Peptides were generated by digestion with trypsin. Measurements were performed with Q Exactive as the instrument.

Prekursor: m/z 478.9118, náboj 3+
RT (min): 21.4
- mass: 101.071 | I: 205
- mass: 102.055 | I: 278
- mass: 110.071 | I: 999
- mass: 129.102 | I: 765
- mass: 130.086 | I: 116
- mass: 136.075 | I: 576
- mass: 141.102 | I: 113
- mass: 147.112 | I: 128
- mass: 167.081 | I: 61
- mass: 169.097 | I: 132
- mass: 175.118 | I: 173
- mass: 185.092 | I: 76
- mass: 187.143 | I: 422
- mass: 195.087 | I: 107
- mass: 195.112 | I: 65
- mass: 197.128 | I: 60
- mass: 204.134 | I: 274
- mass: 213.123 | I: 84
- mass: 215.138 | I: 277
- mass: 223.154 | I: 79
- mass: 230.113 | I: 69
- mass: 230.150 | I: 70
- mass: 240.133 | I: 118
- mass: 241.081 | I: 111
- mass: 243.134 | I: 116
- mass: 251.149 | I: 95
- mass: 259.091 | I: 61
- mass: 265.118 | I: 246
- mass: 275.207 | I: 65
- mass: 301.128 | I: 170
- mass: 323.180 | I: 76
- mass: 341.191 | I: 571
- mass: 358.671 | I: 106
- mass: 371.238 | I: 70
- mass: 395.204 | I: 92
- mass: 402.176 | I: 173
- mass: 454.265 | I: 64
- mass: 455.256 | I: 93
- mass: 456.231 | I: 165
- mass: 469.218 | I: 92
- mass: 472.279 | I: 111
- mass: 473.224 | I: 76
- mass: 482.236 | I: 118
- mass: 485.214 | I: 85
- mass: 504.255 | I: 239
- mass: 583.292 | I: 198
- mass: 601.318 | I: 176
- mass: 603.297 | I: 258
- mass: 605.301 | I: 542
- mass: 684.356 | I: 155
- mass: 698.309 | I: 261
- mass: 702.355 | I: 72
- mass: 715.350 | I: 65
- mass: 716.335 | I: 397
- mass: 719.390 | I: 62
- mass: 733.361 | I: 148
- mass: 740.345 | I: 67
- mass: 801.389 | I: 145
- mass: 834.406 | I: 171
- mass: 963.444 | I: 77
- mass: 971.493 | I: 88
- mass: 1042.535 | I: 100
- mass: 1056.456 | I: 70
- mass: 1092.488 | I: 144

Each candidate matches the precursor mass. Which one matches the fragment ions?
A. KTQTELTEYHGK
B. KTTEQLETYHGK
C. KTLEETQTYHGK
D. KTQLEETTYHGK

KTLEETQTYHGK, option C.

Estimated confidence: 99%
Ion assignments: 147.11 y1, 204.13 y2, 341.19 y3, 504.26 y4, 605.30 y5, 733.36 y6, 834.41 y7, 963.44 y8, 482.24 y8(2+), 1092.49 y9, 603.30 y10(2+), 230.15 b2, 472.28 b4, 601.32 b5, 702.36 b6, 129.10 y1-H2O, 130.09 y1-NH3, 323.18 y3-H2O, 715.35 y6-H2O, 716.34 y6-NH3, 358.67 y6-NH3(2+), 473.22 y8-H2O(2+), 213.12 b2-NH3, 454.27 b4-H2O, 455.26 b4-NH3, 684.36 b6-H2O, 187.14 TL-CO internal, 195.09 HG internal, 197.13 TL-H2O internal, 215.14 TL internal, 230.11 TQ internal, 241.08 EE-H2O internal, 243.13 LE internal, 259.09 EE internal, 265.12 TY internal, 301.13 YH internal, 402.18 TYH internal, 101.07 imm(Q), 102.06 imm(E), 110.07 imm(H), 136.08 imm(Y)